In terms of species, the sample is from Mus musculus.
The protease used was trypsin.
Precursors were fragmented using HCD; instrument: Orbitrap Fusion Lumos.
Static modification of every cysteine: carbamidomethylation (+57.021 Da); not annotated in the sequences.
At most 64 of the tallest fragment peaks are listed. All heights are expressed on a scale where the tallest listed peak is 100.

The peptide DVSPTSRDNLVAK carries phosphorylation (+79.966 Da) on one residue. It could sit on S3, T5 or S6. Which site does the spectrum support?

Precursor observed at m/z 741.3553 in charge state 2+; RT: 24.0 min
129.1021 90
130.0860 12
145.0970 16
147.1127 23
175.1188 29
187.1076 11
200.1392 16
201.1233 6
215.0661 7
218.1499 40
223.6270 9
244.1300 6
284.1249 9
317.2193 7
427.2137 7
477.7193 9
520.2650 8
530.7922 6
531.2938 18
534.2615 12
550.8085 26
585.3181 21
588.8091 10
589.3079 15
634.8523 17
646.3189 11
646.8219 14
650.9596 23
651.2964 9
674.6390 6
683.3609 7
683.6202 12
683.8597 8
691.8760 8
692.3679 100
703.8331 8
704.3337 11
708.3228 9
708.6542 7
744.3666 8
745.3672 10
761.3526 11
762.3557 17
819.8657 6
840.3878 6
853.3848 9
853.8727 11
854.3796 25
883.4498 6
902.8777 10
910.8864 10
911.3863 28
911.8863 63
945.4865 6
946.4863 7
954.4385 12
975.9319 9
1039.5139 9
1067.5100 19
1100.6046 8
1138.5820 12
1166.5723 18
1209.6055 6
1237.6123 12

The modification resides on S3; written in full, DVS(+79.97)PTSRDNLVAK. S3, not T5, is consistent with y10²⁺ at 550.8085 and y10 at 1100.6046. Looking at y10²⁺ at 550.8085 and y10 at 1100.6046, the match is with S3, not with S6.

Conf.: almost certain, 99%
Peak labels:
147.1127	y1 +K
218.1499	y2 +A
317.2193	y3 +V
1100.6046	y10
550.8085	y10²⁺
129.1021	y1-H2O
130.0860	y1-NH3
200.1392	y2-H2O
201.1233	y2-NH3
585.3181	y11-H3PO4²⁺
634.8523	y12-H3PO4²⁺
284.1249	b3-H3PO4
840.3878	b8-H3PO4
477.7193	b9-H3PO4²⁺
1067.5100	b10-H3PO4
534.2615	b10-H3PO4²⁺
1166.5723	b11-H3PO4
1237.6123	b12-H3PO4
187.1076	a2
692.3679	prec-H3PO4²⁺